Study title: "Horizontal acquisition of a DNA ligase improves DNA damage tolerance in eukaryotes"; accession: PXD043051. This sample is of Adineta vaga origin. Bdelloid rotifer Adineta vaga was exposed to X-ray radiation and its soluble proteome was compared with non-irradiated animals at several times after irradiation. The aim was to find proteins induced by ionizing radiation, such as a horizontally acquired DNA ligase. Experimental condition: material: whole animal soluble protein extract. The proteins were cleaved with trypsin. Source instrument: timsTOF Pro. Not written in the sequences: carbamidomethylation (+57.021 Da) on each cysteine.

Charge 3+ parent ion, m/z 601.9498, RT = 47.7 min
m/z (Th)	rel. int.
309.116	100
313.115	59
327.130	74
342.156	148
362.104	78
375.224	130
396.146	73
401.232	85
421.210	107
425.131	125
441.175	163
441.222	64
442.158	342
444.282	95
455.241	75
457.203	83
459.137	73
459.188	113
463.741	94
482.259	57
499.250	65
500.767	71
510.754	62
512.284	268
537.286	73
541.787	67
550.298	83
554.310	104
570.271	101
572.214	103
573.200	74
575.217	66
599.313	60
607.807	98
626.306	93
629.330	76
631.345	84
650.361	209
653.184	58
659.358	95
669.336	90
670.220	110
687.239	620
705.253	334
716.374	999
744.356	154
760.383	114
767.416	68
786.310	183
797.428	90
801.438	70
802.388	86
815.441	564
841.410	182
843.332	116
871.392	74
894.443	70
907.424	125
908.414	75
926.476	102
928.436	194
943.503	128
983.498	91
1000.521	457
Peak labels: none
First choice: unknown
Measured neutral mass: 1802.828 Da